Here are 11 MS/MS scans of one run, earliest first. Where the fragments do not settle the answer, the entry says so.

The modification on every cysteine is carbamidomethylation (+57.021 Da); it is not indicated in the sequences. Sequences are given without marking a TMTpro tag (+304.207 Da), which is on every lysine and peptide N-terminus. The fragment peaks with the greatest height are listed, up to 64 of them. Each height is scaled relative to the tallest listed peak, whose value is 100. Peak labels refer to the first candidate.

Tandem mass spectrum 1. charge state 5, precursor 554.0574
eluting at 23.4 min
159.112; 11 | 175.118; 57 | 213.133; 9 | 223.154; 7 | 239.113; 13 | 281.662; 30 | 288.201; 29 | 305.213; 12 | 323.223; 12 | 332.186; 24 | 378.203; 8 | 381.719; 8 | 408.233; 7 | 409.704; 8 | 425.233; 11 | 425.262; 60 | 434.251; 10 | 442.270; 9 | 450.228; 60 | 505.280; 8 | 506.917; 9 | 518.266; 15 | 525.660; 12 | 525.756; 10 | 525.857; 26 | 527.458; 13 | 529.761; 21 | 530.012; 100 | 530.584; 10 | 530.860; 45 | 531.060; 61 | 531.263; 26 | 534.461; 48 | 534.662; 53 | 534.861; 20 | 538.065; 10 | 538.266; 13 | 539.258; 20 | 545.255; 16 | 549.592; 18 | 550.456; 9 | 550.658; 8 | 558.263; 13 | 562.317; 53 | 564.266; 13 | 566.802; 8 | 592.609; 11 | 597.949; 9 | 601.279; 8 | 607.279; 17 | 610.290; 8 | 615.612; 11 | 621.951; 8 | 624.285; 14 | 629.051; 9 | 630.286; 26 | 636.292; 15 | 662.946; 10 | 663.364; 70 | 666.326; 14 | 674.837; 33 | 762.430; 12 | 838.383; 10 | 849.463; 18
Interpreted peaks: y1+ (175.118), y3++ (213.133), internal TH (239.113), y4++ (281.662), y2+ (288.201), whole tag (305.213), y5++ (332.186), b6+++ (378.203), y6++ (381.719), y3-NH3+ (408.233), y7++ (425.233), y3+ (425.262), b1+ (434.251), b8+++ (450.228), y9++ (518.266), prec-H3PO4^5 (534.461), prec-H3PO4^5 isotope (534.662), prec-H3PO4^5 2nd isotope (534.861), prec-H2O^5 (550.456), prec-NH3^5 (550.658), y4+ (562.317), b6++ (566.802), y11-H3PO4++ (610.290), y5+ (663.364), b8-NH3++ (666.326), b8++ (674.837), y6+ (762.430), y7+ (849.463)
Interpretation: ERREEQTDTS(+79.97)DGESVTHHIR, more likely than not, 80%; alternatively ERREEQTDT(+79.97)SDGESVTHHIR, less likely, 15%
These differ only in where the modification sits.

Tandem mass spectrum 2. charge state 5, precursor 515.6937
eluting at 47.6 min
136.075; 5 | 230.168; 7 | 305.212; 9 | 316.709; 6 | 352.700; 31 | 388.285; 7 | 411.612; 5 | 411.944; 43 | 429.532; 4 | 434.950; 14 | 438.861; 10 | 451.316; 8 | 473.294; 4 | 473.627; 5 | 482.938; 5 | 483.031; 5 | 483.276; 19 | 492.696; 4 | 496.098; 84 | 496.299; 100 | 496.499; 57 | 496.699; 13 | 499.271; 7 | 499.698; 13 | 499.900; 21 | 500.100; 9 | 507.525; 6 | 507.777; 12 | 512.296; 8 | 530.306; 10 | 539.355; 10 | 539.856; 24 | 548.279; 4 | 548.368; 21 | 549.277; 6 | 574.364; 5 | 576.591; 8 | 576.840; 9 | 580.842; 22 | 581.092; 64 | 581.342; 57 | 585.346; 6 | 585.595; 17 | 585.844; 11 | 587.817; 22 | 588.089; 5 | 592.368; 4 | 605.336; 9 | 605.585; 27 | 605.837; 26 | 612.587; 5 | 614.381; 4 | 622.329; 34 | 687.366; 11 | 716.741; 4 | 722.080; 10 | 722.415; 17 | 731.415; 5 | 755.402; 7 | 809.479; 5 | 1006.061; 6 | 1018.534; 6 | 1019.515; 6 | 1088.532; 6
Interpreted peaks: whole tag (305.212), b4++ (352.700), y5+++ (411.944), y1+ (451.316), prec-H3PO4^5 (496.098), prec-H3PO4^5 isotope (496.299), prec-H3PO4^5 2nd isotope (496.499), prec-H3PO4^5 3rd isotope (496.699), b7++ (530.306), y2+ (548.368), b8++ (587.817), b9-H3PO4++ (622.329), b4-NH3+ (687.366)
Interpretation: RAGDLLEDS(+79.97)PKRPK, highly likely, 90%
Formula: C91[13C]21H192N25[15N]6O34P; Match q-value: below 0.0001

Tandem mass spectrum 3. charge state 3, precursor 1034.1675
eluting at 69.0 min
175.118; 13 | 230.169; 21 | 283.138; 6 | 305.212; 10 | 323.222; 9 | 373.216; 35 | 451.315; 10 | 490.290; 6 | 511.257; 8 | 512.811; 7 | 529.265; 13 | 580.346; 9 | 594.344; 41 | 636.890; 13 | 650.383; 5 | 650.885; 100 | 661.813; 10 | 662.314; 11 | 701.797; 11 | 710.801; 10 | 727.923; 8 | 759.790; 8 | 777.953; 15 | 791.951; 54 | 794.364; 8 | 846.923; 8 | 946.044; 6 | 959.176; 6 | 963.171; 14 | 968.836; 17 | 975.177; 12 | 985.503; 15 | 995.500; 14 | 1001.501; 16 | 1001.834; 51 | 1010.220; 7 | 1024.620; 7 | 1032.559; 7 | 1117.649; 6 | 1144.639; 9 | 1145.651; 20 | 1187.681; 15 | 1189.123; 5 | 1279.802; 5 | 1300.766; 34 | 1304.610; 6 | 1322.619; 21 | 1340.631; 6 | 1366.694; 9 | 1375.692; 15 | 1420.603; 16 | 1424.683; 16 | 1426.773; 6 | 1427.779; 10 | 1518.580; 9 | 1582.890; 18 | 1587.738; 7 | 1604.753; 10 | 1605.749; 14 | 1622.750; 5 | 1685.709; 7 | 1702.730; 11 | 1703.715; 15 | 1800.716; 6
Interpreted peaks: y1+ (175.118), internal PGQ (283.138), whole tag (305.212), y3+ (373.216), b4++ (512.811), y5-H3PO4+ (529.265), b5++ (594.344), b6++ (650.885), y13-H3PO4++ (710.801), b8++ (727.923), y13++ (759.790), b9++ (791.951), prec-H3PO4+++ (1001.501), prec-H3PO4+++ isotope (1001.834), b4+ (1024.620), b5+ (1187.681), b6+ (1300.766), y13-H3PO4+ (1420.603), y13+ (1518.580), b9+ (1582.890), y16-H3PO4+ (1702.730), y16+ (1800.716)
Interpretation: TGKEYIPGQPPLSQS(+79.97)SDSS(+79.97)PTR, less likely, 30%; alternatively TGKEYIPGQPPLSQSS(+79.97)DSS(+79.97)PTR, less likely, 25%; alternatively TGKEYIPGQPPLS(+79.97)QSSDSS(+79.97)PTR, less likely, 20%; alternatively another sequence or form, less likely, 25%
These differ only in where the modification sits.

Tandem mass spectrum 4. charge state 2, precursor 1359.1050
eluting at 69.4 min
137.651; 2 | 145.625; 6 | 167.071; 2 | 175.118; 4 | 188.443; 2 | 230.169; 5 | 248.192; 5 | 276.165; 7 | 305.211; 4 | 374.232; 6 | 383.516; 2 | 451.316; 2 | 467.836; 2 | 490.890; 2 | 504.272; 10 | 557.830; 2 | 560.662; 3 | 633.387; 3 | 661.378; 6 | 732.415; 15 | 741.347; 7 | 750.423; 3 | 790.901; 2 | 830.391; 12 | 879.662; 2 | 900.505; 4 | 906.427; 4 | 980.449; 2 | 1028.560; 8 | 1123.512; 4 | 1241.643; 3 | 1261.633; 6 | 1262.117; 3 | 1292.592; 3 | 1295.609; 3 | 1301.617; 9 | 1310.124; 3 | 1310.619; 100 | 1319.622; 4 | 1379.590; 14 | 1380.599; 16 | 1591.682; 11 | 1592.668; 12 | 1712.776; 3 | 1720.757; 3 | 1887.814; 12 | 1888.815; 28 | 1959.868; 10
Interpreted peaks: y1+ (175.118), y2+ (276.165), whole tag (305.211), y4+ (504.272), b4-H3PO4+ (661.378), b5-H3PO4+ (732.415), b4-H2O+ (741.347), b5+ (830.391), b7-H3PO4+ (900.505), y7+ (906.427), b8-H3PO4+ (1028.560), y21++ (1123.512), prec-H3PO4++ (1310.124), y12+ (1379.590), y12+ isotope (1380.599), y14+ (1591.682), y17+ (1887.814)
Interpretation: S(+79.97)STVAPAQPDGAESEWTDVETR, highly likely, 85%; alternatively another sequence or form, less likely, 15%
Formula: C105[13C]7H175N28[15N]2O46P; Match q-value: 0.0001; Taxon: Homo sapiens

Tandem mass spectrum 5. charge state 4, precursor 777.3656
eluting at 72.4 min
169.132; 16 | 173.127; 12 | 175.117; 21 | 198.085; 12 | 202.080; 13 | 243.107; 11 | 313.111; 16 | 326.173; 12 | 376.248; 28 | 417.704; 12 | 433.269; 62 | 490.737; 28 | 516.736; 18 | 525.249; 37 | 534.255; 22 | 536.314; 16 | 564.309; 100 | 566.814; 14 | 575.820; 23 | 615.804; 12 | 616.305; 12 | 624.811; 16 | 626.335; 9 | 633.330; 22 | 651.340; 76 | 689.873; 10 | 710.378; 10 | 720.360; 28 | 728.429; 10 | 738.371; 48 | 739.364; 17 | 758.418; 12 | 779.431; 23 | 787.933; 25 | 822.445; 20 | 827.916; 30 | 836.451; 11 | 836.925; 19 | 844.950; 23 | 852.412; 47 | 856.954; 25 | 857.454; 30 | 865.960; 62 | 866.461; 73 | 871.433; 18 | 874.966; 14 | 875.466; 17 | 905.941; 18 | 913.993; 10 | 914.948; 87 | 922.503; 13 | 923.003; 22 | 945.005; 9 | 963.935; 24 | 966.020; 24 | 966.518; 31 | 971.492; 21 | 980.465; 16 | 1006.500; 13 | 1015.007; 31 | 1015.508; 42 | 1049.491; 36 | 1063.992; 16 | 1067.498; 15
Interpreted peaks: y1+ (175.117), internal SN (202.080), internal NQ (243.107), b1+ (376.248), b2+ (433.269), a3+ (536.314), b3+ (564.309), y10-H3PO4++ (575.820), y10-H2O++ (615.804), y10-H2O++ isotope (616.305), y10++ (624.811), y5-H3PO4+ (626.335), b4-H2O+ (633.330), b4+ (651.340), y12-H3PO4++ (689.873), a5+ (710.378), b5-H2O+ (720.360), b5+ (738.371), y14-H3PO4++ (787.933), y14-H2O++ (827.916), y14++ (836.925), b6+ (852.412), y15-H3PO4++ (871.433), y16-H3PO4++ (914.948), y16++ (963.935), y17-H3PO4++ (971.492), b7+ (980.465), y18-H3PO4++ (1015.007), y18-H3PO4++ isotope (1015.508), b8-H2O+ (1049.491), y18++ (1063.992), b8+ (1067.498)
Interpretation: AGMSSNQSISS(+79.97)PVLDAVPRTPS(+79.97)RER, highly likely, 85%; alternatively AGMSSNQSISS(+79.97)PVLDAVPRT(+79.97)PSRER, less likely, 10%
These differ only in where the modification sits.
Formula: C116[13C]7H211N37[15N]2O48P2S; Taxon: Homo sapiens

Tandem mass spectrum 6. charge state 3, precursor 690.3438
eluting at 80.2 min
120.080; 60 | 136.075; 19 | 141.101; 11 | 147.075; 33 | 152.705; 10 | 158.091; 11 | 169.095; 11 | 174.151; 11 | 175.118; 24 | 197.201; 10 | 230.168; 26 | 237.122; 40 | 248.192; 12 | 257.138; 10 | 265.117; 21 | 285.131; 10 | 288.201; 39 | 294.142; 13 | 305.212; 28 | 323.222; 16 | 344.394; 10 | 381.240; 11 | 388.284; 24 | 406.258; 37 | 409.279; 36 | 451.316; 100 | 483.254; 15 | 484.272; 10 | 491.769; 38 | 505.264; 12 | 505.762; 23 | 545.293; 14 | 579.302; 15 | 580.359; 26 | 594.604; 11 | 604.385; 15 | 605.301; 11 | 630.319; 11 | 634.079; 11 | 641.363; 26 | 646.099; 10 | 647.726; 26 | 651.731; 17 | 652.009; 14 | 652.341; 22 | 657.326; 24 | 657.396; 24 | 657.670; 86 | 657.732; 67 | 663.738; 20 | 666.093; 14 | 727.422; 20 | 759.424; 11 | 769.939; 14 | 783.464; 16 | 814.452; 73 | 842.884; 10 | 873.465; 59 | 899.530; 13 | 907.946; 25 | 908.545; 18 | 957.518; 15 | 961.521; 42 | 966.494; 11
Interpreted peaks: immonium F (120.080), whole tag (305.212), y1+ (451.316), b7-H3PO4++ (505.762), b3-H3PO4+ (545.293), b8-H3PO4++ (579.302), y2+ (580.359), y3+ (727.422), b5-H3PO4+ (759.424), y4+ (814.452), b6-H3PO4+ (873.465), y5+ (961.521)
Interpretation: NGS(+79.97)LTNHFSFEK, highly likely, 95%
Formula: C77[13C]14H140N19[15N]4O29P; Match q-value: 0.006; Taxon: Homo sapiens

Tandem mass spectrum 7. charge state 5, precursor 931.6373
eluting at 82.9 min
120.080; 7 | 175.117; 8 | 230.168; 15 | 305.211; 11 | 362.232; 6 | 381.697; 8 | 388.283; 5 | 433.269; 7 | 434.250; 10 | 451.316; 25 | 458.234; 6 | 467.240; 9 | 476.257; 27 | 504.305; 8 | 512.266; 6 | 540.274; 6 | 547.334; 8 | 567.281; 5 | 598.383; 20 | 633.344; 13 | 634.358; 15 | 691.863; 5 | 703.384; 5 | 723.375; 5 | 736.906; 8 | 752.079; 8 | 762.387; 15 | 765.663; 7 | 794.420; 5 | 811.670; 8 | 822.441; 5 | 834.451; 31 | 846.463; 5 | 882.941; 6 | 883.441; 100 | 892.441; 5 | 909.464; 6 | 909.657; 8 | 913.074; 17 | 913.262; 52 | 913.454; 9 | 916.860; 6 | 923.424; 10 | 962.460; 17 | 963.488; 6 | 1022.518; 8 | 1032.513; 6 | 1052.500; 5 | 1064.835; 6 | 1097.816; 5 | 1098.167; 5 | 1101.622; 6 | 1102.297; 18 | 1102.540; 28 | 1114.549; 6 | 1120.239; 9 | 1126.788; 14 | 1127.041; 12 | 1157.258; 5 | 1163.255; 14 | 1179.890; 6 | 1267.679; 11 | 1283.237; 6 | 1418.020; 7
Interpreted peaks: none
Interpretation: none found

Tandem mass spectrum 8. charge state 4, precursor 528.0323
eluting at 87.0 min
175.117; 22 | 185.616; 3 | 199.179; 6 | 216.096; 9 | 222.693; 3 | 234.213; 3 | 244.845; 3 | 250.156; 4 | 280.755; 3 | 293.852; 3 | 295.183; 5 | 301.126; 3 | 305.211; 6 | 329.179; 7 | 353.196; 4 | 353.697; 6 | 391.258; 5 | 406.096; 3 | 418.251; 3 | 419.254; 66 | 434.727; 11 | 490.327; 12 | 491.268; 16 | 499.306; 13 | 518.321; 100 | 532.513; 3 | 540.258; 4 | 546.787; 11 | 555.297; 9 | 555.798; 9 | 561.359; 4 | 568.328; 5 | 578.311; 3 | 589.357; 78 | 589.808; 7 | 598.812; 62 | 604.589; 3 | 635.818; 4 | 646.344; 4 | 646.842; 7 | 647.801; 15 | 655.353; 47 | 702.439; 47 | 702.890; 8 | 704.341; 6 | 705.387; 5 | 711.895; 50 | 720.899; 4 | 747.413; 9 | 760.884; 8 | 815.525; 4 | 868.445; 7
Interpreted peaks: y1+ (175.117), internal SQ (216.096), y4++ (250.156), internal YH (301.126), whole tag (305.211), internal LSQ (329.179), y6-H3PO4++ (353.196), a1+ (391.258), b1+ (419.254), y7-H3PO4++ (434.727), a2+ (490.327), y8-H3PO4++ (491.268), y4+ (499.306), b2+ (518.321), y8++ (540.258), y9-H3PO4++ (555.297), y9-H3PO4++ isotope (555.798), a3+ (561.359), y5-H3PO4+ (568.328), b3+ (589.357), y10-H3PO4++ (598.812), y10++ (647.801), y11-H3PO4++ (655.353), b4+ (702.439), y11++ (704.341), y6-H3PO4+ (705.387), y12-H3PO4++ (711.895), y13-H3PO4++ (747.413), y12++ (760.884), b5+ (815.525), y7-H3PO4+ (868.445)
Interpretation: NVALLSQLYHS(+79.97)PARR, almost certain, 99%
Formula: C84[13C]7H151N26[15N]2O27P

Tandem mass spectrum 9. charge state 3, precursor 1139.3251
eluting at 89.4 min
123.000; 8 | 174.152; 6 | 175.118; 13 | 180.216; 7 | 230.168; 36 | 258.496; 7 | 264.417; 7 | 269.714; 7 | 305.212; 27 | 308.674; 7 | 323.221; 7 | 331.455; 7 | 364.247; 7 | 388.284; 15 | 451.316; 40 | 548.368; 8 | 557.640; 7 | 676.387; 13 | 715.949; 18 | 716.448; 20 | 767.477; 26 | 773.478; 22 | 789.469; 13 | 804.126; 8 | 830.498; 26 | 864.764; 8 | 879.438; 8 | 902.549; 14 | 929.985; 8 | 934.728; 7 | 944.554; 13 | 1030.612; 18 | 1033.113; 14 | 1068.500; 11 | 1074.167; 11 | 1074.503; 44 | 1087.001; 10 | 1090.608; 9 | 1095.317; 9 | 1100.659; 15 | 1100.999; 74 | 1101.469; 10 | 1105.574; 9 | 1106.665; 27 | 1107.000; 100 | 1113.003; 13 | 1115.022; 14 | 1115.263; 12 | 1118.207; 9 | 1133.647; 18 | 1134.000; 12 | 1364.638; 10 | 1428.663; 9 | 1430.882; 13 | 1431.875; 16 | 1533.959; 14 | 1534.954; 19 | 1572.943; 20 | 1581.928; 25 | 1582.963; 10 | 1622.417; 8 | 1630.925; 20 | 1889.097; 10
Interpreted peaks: whole tag (305.212), a1+ (364.247), y1+ (451.316), b4+ (676.387), y8++ (715.949), y8++ isotope (716.448), b9++ (767.477), y4+ (773.478), b5+ (789.469), y5+ (830.498), b6+ (902.549), b13-H3PO4++ (944.554), b7+ (1030.612), prec-H3PO4+++ (1106.665), prec-H3PO4+++ isotope (1107.000), prec-NH3+++ (1133.647), y8+ (1430.882), y8+ isotope (1431.875), b9+ (1533.959), b9+ isotope (1534.954)
Interpretation: SLGNILQAKPTSS(+79.97)PAKGPPQK, more likely than not, 80%; alternatively SLGNILQAKPTS(+79.97)SPAKGPPQK, less likely, 5%; alternatively another sequence or form, less likely, 15%
These differ only in where the modification sits.
Taxon: Homo sapiens

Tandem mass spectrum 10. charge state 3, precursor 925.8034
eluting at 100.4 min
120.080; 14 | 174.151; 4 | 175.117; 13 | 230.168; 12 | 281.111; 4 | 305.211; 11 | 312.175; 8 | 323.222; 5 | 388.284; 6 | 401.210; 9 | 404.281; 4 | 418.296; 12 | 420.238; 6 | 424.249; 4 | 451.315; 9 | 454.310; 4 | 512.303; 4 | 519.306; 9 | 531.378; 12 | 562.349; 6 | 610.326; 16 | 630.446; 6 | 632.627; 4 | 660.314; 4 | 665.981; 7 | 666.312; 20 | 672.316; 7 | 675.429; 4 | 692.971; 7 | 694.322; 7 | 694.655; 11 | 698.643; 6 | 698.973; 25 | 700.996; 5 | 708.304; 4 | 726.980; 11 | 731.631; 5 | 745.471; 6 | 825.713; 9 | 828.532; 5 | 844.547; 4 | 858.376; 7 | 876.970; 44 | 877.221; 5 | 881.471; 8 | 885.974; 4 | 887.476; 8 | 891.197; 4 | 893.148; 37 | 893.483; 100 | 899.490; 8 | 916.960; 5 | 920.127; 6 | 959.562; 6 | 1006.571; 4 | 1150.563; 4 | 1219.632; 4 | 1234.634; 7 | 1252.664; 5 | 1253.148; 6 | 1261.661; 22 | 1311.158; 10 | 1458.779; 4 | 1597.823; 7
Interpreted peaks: y1+ (175.117), whole tag (305.211), b1+ (418.296), y4-NH3++ (424.249), b2+ (531.378), y7++ (610.326), b3+ (630.446), b4+ (745.471), b5+ (844.547), prec-H3PO4+++ (893.148), prec-H3PO4+++ isotope (893.483), prec-NH3+++ (920.127), b6+ (959.562), b11-H3PO4+ (1458.779)
Interpretation: LLVDVDESTLS(+79.97)PEEQKER, more likely than not, 65%; alternatively LLVDVDES(+79.97)TLSPEEQKER, less likely, 20%; alternatively LLVDVDEST(+79.97)LSPEEQKER, less likely, 5%
These differ only in where the modification sits.

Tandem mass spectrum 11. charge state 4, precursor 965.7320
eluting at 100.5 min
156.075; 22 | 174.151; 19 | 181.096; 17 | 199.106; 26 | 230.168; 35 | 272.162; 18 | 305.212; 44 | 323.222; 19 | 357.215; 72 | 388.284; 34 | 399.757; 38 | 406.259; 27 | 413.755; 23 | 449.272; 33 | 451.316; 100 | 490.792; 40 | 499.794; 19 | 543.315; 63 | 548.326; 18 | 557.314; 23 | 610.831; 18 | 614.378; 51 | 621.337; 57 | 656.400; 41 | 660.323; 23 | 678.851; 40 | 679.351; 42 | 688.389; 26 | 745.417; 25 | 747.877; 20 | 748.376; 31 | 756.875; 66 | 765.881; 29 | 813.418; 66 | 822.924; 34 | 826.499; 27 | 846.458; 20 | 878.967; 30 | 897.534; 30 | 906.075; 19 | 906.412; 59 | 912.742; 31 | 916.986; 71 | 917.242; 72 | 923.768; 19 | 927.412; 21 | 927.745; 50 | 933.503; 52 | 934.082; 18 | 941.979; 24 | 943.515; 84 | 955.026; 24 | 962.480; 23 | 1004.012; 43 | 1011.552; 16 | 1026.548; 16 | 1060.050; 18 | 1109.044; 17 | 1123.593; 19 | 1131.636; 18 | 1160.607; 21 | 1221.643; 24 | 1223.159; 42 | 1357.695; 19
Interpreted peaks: internal PT-H2O (181.096), internal PT (199.106), b2++ (272.162), whole tag (305.212), b4++ (357.215), b1+ (406.259), b5++ (413.755), b6++ (449.272), y1+ (451.316), b7-H2O++ (490.792), b7++ (499.794), b2+ (543.315), y8-H3PO4++ (610.831), y2+ (614.378), b9++ (621.337), b3+ (656.400), b10++ (678.851), b10++ isotope (679.351), y3+ (745.417), b12-H2O++ (756.875), b12++ (765.881), b13-H2O++ (813.418), b5+ (826.499), y4+ (846.458), b14++ (878.967), b6+ (897.534), y5+ (943.515), y6-H3PO4+ (1026.548), y13-H3PO4++ (1060.050), y13++ (1109.044), y7-H3PO4+ (1123.593)
Interpretation: THLGLATNEDSSLLAKDS(+79.97)PPT(+79.97)PTMYK, highly likely, 85%; alternatively THLGLATNEDSS(+79.97)LLAKDSPPT(+79.97)PTMYK, less likely, 10%
These differ only in where the modification sits.
Formula: C145[13C]21H272N34[15N]6O57P2S; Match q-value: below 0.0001; Taxon: Homo sapiens

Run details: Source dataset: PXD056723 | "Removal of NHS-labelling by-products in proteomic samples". Species listed for the study: Homo sapiens and Bos taurus. The sample: strain: Expi293; material: cell line tryptic peptides; treatment: pooled quench conditions; extract: phosphopeptide enriched (Zr IMAC); pooled channels: Tris, hydroxylamine, methylamine quench. Proteolysis: trypsin. Which instrument and fragmentation? Orbitrap Ascend and HCD.